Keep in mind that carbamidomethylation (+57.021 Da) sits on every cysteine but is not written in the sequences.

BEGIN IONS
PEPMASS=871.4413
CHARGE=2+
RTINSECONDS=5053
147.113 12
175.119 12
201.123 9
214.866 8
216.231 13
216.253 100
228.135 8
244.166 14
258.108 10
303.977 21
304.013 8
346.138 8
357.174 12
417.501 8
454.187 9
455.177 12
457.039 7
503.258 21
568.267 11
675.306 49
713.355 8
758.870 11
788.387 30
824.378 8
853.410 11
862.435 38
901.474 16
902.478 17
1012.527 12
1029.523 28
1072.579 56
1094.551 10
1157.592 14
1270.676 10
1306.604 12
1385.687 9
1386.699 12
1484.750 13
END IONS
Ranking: {"QEVDLQQLIGDAQER": "99%"}
Mods: none
Theoretical neutral mass: 1740.8642 Da
Share of listed intensity explained: 51%
Bond coverage: 10 of 14
Source protein: Gasdermin E (GSDME, E1BFC3)
Residues: 121-135
Species: Bos taurus
Measured neutral mass: 1740.868 Da
Annotation: [(175.119, "y1"), (258.108, "b2"), (357.174, "b3"), (454.187, "b4-H2O"), (455.177, "b4-NH3"), (503.258, "y4"), (568.267, "b5-NH3"), (675.306, "y6"), (713.355, "b6"), (788.387, "y7"), (824.378, "b7-NH3"), (862.435, "precursor-H2O(2+)"), (901.474, "y8"), (902.478, "y8+i"), (1029.523, "y9"), (1157.592, "y10"), (1270.676, "y11"), (1385.687, "y12"), (1386.699, "y12+i"), (1484.750, "y13")]

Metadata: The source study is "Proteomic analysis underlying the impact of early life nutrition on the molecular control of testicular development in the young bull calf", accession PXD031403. The origin of the sample is Bos taurus. Experimental condition: material: testes parenchyma. Digest: trypsin. Recorded with HCD fragmentation (instrument: Q Exactive).